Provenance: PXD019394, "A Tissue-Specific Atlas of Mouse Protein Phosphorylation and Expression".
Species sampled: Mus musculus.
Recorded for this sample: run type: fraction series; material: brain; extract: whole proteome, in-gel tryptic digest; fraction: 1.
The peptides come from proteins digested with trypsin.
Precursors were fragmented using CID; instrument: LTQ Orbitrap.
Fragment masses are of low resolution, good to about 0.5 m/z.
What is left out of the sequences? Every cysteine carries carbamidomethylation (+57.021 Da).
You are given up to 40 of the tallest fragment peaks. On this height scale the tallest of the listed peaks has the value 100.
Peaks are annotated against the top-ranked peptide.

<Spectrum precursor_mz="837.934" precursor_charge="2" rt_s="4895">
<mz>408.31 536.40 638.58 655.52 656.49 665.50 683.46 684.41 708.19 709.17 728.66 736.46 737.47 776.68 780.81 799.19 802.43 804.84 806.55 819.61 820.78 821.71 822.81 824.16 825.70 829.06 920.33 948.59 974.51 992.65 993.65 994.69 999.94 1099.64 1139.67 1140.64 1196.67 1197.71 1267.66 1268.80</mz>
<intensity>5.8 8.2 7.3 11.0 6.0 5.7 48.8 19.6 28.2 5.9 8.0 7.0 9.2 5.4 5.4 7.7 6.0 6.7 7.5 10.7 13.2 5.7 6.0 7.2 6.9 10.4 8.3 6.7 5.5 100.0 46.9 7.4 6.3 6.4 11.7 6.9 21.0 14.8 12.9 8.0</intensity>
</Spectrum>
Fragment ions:
408.31	b3
536.40	b5
655.52	a6
665.50	b6-H2O
683.46	b6
684.41	b6 13C
708.19	y13²⁺
737.47	y6
819.61	b8-H2O
829.06	prec-H2O²⁺
974.51	y9-H2O
992.65	y9
993.65	y9 13C
1139.67	y10
1140.64	y10 13C
1196.67	y11
1197.71	y11 13C
1267.66	y12
1268.80	y12 13C
Putative IDs:
1) FLFAGFPGTFSLQDK: 0.90
Formula: C82H115N17O21; Order taken from the database: F1-L2, P7-T9, F10-K15